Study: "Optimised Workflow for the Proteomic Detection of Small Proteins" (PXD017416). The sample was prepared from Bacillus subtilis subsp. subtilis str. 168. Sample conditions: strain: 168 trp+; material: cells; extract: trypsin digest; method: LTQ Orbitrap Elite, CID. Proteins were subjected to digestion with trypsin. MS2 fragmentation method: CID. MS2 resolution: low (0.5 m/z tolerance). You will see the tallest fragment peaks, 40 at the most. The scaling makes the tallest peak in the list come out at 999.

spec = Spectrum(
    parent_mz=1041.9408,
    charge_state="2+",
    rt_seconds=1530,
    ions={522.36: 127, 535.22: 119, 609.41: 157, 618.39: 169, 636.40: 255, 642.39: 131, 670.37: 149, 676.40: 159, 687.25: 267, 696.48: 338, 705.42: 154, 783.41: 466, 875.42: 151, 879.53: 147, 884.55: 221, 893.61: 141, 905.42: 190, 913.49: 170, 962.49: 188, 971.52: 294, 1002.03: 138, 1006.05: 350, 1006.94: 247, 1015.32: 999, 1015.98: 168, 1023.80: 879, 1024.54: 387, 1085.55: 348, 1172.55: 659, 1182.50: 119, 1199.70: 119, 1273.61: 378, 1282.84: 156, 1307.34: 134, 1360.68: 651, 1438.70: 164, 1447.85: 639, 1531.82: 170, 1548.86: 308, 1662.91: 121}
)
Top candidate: [Carbamidomethyl]-DTFNTSSTSNSTSSSSSNSK (confidence 40%); else D[Carbamidomethyl]TFNTSSTSNSTSSSSSNSK (confidence 20%)
Peaks accounted for for the leading candidate:
1172.55  y12
1360.68  y14
1447.85  y15
783.41  y8
1273.61  y13
1085.55  y11
696.48  y7
1548.86  y16
971.52  y10
636.40  b5
884.55  y9
905.42  y18++
1531.82  y16-NH3
618.39  b5-H2O
609.41  y6
705.42  b6-H2O
522.36  y5
1662.91  y17
1182.50  b11-NH3
535.22  b4
1199.70  b11